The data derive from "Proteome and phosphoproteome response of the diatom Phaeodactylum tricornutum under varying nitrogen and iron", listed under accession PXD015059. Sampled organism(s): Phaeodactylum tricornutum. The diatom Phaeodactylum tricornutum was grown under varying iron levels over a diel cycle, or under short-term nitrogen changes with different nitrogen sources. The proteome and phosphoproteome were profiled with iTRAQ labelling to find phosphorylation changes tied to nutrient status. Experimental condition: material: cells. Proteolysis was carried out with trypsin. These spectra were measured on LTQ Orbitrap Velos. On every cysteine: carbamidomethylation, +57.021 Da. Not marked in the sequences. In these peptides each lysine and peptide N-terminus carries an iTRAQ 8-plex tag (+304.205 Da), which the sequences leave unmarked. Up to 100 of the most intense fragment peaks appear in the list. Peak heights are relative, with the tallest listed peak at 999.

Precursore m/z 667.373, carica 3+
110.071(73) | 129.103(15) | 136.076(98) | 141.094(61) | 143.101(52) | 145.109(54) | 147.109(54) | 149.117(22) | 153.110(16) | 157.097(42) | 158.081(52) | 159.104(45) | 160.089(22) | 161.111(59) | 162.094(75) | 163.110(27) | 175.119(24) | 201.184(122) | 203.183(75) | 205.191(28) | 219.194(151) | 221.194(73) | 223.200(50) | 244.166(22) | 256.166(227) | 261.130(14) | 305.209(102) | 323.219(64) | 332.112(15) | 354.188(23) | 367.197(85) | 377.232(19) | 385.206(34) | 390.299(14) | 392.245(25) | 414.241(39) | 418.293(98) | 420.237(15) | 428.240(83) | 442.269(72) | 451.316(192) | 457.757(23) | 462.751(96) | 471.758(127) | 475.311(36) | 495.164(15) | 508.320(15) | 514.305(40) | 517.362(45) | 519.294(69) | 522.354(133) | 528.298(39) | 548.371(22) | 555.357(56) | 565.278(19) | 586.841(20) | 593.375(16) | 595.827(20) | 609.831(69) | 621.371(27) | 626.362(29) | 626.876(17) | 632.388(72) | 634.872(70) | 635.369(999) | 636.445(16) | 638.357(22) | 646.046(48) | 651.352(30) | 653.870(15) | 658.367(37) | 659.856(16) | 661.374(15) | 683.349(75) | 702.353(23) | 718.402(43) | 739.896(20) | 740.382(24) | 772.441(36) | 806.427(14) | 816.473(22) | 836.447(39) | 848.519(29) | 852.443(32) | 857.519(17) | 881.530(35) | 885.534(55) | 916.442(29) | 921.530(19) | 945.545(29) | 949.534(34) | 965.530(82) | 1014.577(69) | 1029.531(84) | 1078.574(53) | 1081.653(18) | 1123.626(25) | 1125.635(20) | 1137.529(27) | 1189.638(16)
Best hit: HIYHSLYM(ox)LAK
Confidence in the match: 90%
Next best: nothing close
PTMs: oxidation on M8; Formula: C79[13C]14H146N22[15N]2O22S; Calculated mass: 1999.1175 Da; Explained intensity: 23%; Cleavages seen: 9 of 10; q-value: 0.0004; Taxon: Phaeodactylum tricornutum; Residues whose order the peaks leave open: Y3-H4
Ion assignments:
110.071	imm(H)
136.076	imm(Y)
428.240	b4^2
442.269	b1
451.316	y1
462.751	b5-H2O^2
471.758	b5^2
519.294	b6-H2O^2
522.354	y2
528.298	b6^2
555.357	b2
609.831	b7^2
646.046	p-CH4SO^3
661.374	p-H2O^3
683.349	b8^2
739.896	b9^2
945.545	y5
1081.653	y7-CH4SO